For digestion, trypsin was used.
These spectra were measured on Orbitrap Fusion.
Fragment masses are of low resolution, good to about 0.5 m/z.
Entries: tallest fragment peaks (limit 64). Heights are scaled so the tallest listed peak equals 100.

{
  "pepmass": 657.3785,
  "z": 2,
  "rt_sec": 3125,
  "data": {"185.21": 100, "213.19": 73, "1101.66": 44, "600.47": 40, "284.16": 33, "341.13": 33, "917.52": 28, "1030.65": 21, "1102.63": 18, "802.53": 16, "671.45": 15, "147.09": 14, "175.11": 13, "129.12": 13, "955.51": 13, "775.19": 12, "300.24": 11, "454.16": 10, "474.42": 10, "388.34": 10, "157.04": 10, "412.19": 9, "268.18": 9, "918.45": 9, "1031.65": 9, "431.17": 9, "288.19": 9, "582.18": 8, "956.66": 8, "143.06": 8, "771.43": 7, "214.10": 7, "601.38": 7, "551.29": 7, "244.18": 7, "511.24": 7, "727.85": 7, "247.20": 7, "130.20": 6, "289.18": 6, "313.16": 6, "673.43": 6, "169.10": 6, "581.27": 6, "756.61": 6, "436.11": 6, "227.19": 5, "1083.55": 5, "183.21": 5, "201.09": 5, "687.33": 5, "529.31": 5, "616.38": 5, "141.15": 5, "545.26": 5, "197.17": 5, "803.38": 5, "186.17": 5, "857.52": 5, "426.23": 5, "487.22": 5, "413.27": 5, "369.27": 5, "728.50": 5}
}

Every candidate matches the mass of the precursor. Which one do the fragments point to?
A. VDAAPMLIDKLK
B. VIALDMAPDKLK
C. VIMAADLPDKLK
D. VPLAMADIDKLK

Candidate B.

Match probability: 99%
Peak labels: 129.12 [y1-H2O], 147.09 [y1], 185.21 [a2], 213.19 [b2], 284.16 [b3], 369.27 [a4], 388.34 [y3], 600.47 [y5], 601.38 [y5 13C], 671.45 [y6], 802.53 [y7], 803.38 [y7 13C], 917.52 [y8], 918.45 [y8 13C], 1030.65 [y9], 1031.65 [y9 13C], 1083.55 [y10-H2O], 1101.66 [y10], 1102.63 [y10 13C]